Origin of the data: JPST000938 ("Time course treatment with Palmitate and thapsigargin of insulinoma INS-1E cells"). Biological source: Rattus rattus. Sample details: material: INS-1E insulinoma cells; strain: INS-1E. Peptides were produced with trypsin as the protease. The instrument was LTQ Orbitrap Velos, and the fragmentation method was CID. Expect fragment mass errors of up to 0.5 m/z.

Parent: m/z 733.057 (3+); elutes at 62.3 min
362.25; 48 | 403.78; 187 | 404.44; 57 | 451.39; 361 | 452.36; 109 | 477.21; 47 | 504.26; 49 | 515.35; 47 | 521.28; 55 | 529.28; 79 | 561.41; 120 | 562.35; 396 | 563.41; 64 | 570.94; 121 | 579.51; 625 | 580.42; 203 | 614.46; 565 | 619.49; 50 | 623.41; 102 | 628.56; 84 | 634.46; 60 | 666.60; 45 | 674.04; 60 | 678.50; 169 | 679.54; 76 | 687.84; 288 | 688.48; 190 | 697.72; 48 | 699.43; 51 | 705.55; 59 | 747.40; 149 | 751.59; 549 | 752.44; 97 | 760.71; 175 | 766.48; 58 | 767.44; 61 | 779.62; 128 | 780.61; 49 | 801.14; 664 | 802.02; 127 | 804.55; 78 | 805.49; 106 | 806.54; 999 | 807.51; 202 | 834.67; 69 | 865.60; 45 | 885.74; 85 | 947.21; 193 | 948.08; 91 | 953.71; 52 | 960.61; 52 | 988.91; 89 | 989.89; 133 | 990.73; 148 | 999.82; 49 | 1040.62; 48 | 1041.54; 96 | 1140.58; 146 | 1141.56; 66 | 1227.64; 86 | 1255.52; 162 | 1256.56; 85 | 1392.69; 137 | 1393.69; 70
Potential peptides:
- (+304.21)-FTTEEEVDYTVQK(+304.21) 90%
Modified residues: an iTRAQ 8-plex tag on the N-terminus and an iTRAQ 8-plex tag on K13 | Theoretical neutral mass: 2196.1412 Da | Share of listed intensity explained: 43% | Cleavages seen: 7 of 12 | Order not shown by the fragments: F1-E6
Fragment assignments:
| m/z | ion |
|---|---|
| 451.39 | y1 |
| 521.28 | b6^2 |
| 529.28 | y6^2 |
| 561.41 | y2-18 |
| 570.94 | b7^2 |
| 579.51 | y2 |
| 580.42 | y2+i |
| 619.49 | b8-18^2 |
| 628.56 | b8^2 |
| 634.46 | y8-18^2 |
| 678.50 | y3 |
| 679.54 | y3+i |
| 751.59 | b10-18^2 |
| 760.71 | b10^2 |
| 779.62 | y4 |
| 780.61 | y4+i |
| 801.14 | b11-18^2 |
| 1040.62 | y6-17 |
| 1041.54 | b6 |
| 1140.58 | b7 |
| 1141.56 | b7+i |
| 1255.52 | b8 |
| 1256.56 | b8+i |